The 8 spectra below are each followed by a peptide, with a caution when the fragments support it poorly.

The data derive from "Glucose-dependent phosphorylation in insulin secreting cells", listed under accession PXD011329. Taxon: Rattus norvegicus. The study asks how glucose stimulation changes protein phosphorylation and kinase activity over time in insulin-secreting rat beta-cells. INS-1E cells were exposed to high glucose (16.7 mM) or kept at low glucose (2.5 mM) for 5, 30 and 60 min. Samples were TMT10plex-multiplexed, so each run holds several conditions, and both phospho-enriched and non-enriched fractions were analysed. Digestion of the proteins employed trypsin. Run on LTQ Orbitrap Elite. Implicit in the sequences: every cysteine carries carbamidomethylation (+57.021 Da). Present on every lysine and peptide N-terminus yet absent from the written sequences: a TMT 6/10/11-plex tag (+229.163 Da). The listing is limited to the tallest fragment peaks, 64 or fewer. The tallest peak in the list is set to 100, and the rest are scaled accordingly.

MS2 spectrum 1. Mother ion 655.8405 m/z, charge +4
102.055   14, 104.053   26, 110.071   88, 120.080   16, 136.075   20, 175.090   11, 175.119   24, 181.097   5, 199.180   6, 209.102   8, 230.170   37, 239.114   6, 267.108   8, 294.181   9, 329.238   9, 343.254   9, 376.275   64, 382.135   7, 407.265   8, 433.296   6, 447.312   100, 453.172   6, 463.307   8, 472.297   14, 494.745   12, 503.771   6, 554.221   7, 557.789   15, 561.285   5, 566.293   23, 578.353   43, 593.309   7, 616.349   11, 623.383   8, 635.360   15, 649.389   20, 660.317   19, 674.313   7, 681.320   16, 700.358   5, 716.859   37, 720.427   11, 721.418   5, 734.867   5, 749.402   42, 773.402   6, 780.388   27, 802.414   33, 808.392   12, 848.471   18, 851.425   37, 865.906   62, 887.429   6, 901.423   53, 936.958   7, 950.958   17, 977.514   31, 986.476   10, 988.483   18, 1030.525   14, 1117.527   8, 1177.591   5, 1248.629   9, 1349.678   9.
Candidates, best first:
* VTGEADVEFATHEDAVAAMAK, very high
Peaks accounted for: y2 (447.312); immonium H (110.071); y1 (376.275); b14 2+ (865.906); b15 2+ (901.423); y3 (578.353); y14-H2O 2+ (851.425); whole tag (230.170); b6 (802.414); immonium M (104.053); y4 (649.389); b16 2+ (950.958); immonium F (120.080); b8 (1030.525); immonium E (102.055); b13 2+ (808.392); b4 (616.349); y5 (720.427); b17 2+ (986.476); b11 (1349.678); b1 (329.238); b10 (1248.629); internal-HE (267.108); internal-HED (382.135); internal-HEDA (453.172); internal-TH (239.114); b9 (1177.591); b12-H2O 2+ (734.867)

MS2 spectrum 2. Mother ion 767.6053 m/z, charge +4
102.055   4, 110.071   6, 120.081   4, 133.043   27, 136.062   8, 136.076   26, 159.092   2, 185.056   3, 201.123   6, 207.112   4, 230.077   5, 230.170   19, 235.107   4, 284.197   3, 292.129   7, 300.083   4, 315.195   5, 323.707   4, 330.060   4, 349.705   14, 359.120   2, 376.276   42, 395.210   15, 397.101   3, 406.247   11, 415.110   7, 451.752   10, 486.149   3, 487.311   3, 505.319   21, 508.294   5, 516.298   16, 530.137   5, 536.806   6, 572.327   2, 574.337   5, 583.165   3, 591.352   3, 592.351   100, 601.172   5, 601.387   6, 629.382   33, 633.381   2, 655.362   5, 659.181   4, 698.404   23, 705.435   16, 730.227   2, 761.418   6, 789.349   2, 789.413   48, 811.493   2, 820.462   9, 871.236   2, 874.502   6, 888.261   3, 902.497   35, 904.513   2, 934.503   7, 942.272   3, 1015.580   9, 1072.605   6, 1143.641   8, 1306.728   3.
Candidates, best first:
* ATGGLCLLGAYADS(+79.97)DDDENDISEK, moderate
* ATGGLCLLGAY(+79.97)ADSDDDENDISEK, very low
The peaks do not settle the modification site.
Peaks accounted for for the leading candidate: y3 (592.351); b6 (789.413); y1 (376.276); b7 (902.497); b5 (629.382); immonium C(cam) (133.043); immonium Y (136.076); y2 (505.319); whole tag (230.170); b4 (516.298); y4 (705.435); b8 (1015.580); y5 (820.462); b10 (1143.641); y6 (934.503); internal-GAY (292.129); a5 (601.387); b9 (1072.605); a7 (874.502); a6 (761.418); internal-IS (201.123); internal-ND (230.077); y3-H2O (574.337); immonium E (102.055); internal-AY-CO (207.112); internal-AY (235.107); y2-H2O (487.311); internal-LLG (284.197); internal-DEN (359.120)

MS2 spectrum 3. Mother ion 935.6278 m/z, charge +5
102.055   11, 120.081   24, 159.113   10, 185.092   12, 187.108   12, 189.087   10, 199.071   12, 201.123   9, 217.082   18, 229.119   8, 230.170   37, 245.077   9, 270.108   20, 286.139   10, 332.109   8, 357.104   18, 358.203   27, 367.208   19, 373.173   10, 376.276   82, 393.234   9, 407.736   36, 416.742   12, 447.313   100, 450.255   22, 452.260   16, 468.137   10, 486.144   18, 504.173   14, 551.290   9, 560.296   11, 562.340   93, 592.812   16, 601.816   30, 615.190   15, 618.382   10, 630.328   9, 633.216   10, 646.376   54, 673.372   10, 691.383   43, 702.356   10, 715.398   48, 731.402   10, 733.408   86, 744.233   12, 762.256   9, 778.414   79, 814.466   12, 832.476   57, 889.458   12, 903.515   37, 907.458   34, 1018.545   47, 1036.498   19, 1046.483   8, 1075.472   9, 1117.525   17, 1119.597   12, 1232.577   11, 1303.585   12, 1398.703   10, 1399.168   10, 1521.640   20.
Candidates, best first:
* YGPVSVADTT(+79.97)GSGAADAKDDDDIDLFGSDDEEESEDAK, moderate
* YGPVSVADTTGS(+79.97)GAADAKDDDDIDLFGSDDEEESEDAK, very low
* YGPVSVADTTGSGAADAKDDDDIDLFGS(+79.97)DDEEESEDAK, very low
* YGPVSVADT(+79.97)TGSGAADAKDDDDIDLFGSDDEEESEDAK, very low
The peaks do not settle the modification site.
Peaks accounted for for the leading candidate: y2 (447.313); y3 (562.340); b5 (733.408); y1 (376.276); y5 (778.414); b6 (832.476); b4 (646.376); b5-H2O (715.398); b8 (1018.545); y4 (691.383); whole tag (230.170); b7 (903.515); y6 (907.458); immonium F (120.081); b2 (450.255); y12-H2O (1521.640); y7 (1036.498); internal-DT (217.082); internal-DT-H2O (199.071); b9 (1119.597); b6-H2O (814.466); internal-VS (187.108); immonium E (102.055); y4-H2O (673.372); internal-SVAD (373.173); internal-VS-CO (159.113); internal-DT-CO (189.087); internal-VAD (286.139); a4 (618.382); internal-DE (245.077); internal-DI-CO (201.123); b1 (393.234); internal-DI (229.119); internal-SED (332.109)

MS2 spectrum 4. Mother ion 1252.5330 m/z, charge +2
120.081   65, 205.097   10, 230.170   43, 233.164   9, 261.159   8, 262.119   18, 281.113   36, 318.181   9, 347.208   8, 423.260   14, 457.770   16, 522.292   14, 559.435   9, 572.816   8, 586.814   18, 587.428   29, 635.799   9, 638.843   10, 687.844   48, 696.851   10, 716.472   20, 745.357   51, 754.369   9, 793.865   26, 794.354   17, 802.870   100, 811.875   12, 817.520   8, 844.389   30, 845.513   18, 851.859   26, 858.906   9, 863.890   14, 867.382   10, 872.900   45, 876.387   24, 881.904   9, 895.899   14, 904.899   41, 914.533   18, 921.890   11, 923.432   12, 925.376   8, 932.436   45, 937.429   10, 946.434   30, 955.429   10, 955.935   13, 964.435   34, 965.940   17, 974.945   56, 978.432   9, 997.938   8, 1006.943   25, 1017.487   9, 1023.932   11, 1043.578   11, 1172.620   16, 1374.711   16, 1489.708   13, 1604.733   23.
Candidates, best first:
* KEES(+79.97)EESDDDM(+15.99)GFGLFD, very high
Peaks accounted for: b10-H3PO4 2+ (802.870); immonium F (120.081); b9-H3PO4 2+ (745.357); b8-H3PO4 2+ (687.844); whole tag (230.170); b12-H3PO4 2+ (904.899); y2 (281.113); b1 (587.428); b10 2+ (851.859); b14-H3PO4 2+ (1006.943); b11-H3PO4 2+ (876.387); b10-H3PO4 (1604.733); b2 (716.472); b4-H3PO4 (914.533); internal-GFG (262.119); b3 (845.513); b6-H3PO4 (1172.620); b9-H3PO4 (1489.708); b5-H3PO4 (1043.578); internal-GF (205.097); b13-H3PO4 2+ (978.432); internal-LF-CO (233.164); a1 (559.435); internal-FGL (318.181); b11 2+ (925.376); a3 (817.520); internal-LF (261.159)

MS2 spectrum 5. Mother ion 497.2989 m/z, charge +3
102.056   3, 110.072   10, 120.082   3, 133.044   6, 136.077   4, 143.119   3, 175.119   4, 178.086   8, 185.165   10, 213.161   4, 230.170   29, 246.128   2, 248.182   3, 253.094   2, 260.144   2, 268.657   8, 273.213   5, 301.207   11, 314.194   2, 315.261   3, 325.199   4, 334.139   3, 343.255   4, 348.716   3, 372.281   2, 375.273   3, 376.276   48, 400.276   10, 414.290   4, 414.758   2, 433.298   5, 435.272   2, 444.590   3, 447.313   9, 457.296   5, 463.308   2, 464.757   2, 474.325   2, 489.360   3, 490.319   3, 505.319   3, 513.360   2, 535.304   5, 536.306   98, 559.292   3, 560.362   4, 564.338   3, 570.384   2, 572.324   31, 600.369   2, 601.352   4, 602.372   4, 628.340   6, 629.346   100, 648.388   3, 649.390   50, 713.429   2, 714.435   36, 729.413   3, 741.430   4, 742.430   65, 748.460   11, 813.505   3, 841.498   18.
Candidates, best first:
* AVGDGIVLCK, very high
Peaks accounted for: b5 (629.346); y2 (536.306); b6 (742.430); y3 (649.390); y1 (376.276); a6 (714.435); b4 (572.324); whole tag (230.170); b7 (841.498); y4 (748.460); b1 (301.207); b2 (400.276); internal-IV-CO (185.165); y2 2+ (268.657); immonium C(cam) (133.044); b3 (457.296); a1 (273.213); y3 2+ (325.199); a5 (601.352); internal-IV (213.161); a7 (813.505); a2 (372.281); y2-NH3 2+ (260.144)

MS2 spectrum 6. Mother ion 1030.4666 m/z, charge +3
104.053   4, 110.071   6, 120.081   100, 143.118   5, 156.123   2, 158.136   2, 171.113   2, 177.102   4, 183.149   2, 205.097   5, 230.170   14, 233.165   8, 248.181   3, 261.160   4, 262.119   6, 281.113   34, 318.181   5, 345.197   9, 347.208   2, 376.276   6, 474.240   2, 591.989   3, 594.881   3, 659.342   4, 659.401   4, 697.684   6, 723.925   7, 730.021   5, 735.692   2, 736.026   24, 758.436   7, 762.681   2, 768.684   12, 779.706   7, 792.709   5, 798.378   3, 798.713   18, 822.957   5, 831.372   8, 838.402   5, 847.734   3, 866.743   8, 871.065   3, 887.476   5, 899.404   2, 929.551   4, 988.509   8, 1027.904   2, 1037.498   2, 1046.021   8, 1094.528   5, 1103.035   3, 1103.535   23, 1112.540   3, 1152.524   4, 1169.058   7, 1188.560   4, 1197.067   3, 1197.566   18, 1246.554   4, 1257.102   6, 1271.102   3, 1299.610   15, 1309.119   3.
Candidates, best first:
* DEKKEES(+79.97)EESDDDMGFGLFD, very high
Peaks accounted for: immonium F (120.081); y2 (281.113); b13-H3PO4 2+ (1103.535); b15-H3PO4 2+ (1197.566); b17-H3PO4 2+ (1299.610); whole tag (230.170); b1 (345.197); b12-H3PO4 2+ (1046.021); b11-H3PO4 2+ (988.509); internal-LF-CO (233.165); b14-H3PO4 2+ (1169.058); b7-H3PO4 2+ (758.436); b6 2+ (723.925); internal-GFG (262.119); internal-GF (205.097); b9-H3PO4 2+ (887.476); b8-H3PO4 2+ (822.957); internal-GL-CO (143.118); internal-FGL (318.181); internal-GF-CO (177.102); internal-LF (261.160); b5 2+ (659.401); immonium M (104.053); b13 2+ (1152.524); b15 2+ (1246.554); b16-H3PO4 2+ (1271.102); b4 2+ (594.881); internal-GL (171.113); b2 (474.240); b11 2+ (1037.498)

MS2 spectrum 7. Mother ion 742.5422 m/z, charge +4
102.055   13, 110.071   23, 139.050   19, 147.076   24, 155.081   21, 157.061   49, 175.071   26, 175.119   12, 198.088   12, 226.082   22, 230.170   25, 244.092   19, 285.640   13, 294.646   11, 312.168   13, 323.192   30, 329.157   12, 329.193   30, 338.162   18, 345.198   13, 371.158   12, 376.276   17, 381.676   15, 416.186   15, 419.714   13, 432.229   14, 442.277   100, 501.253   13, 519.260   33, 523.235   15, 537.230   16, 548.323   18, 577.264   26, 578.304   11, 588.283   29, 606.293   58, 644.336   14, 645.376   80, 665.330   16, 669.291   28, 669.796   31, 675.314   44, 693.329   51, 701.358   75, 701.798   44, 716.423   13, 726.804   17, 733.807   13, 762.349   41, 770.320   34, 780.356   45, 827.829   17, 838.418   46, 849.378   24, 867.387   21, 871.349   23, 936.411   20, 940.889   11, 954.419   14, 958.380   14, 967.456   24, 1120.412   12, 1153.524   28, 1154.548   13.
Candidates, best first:
* DSSSSSSSSSSDSDS(+79.97)DGEEHGSDIGPR, high
Peaks accounted for: y4 (442.277); y7 (701.358); b4 (606.293); b5 (693.329); internal-SS-H2O (157.061); y8 (838.418); b6 (780.356); b5-H2O (675.314); b6-H2O (762.349); y15-H3PO4 2+ (770.320); b3 (519.260); y13-H3PO4 2+ 13C (669.796); y3 (329.193); b4-H2O (588.283); y11 (1153.524); y13-H3PO4 2+ (669.291); y11 2+ (577.264); internal-SS (175.071); whole tag (230.170); y9 (967.456); internal-SS-CO (147.076); b7-H2O (849.378); immonium H (110.071); y17-H3PO4 2+ (871.349); b7 (867.387); internal-GP (155.081); b8-H2O (936.411); y16-H3PO4 2+ (827.829); y14-H3PO4 2+ (726.804); a5 (665.330); y6 (644.336); y19-H3PO4 2+ (958.380); b8 (954.419); b2 (432.229); b1 (345.198); y3-NH3 (312.168); b3-H2O (501.253); y8 2+ (419.714); immonium E (102.055); y1 (175.119)

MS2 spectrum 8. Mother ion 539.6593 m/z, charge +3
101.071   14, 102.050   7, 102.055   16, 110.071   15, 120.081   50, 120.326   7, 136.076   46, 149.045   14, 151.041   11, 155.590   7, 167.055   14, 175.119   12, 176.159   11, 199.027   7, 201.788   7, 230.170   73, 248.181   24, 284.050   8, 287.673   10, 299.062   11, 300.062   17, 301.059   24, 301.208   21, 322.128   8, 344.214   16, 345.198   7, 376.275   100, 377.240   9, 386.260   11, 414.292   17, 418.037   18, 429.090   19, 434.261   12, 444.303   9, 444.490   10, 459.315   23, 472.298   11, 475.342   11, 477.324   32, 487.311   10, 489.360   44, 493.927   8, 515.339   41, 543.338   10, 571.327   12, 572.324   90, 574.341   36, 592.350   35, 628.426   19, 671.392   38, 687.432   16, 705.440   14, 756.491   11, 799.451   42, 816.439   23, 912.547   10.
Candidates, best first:
* NLDVQLLDTK, very high
Peaks accounted for: y1 (376.275); b3 (572.324); whole tag (230.170); b5 (799.451); b4 (671.392); y3-H2O (574.341); y3 (592.350); y2 (477.324); y2-H2O (459.315); b1 (344.214); immonium Q (101.071); y4 (705.440); y3-H2O 2+ (287.673)